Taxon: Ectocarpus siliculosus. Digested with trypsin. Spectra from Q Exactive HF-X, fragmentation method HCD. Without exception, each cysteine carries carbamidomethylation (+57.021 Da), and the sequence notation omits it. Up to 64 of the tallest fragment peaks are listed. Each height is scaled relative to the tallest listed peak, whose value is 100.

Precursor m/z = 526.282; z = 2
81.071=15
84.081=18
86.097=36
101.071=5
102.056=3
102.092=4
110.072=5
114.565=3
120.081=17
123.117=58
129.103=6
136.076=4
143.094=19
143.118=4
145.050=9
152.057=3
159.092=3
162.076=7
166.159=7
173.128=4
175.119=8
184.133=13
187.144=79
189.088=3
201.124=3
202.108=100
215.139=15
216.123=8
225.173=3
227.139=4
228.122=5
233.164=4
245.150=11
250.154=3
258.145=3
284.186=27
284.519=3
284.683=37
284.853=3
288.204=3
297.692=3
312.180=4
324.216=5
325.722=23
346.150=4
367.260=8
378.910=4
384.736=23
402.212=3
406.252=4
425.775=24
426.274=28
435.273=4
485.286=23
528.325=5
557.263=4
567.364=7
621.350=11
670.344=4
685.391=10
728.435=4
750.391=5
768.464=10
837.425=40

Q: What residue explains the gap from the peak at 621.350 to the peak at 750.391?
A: The difference is 129.041, which corresponds to glutamate (E), residue mass 129.043.

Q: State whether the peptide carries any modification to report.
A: The answer is no.

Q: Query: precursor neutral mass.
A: Take the m/z, subtract 1.00728, multiply what remains by 2, and you get 1050.549 Da.

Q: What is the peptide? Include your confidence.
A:
1. TLSEWFLR [99%]

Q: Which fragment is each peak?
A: 86.10: immonium L/I, 102.06: immonium E, 120.08: immonium F, 159.09: immonium W, 175.12: y(1), 187.14: a(2), 215.14: b(2), 288.20: y(2), 435.27: y(3), 621.35: y(4), 750.39: y(5), 837.43: y(6)

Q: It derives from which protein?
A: ATP-dependent proteinase, possible LON protease (Esi_0300_0009, D7FWB4), residues 162 to 169.

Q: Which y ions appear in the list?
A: y1, y2, y3, y4, y5 and y6.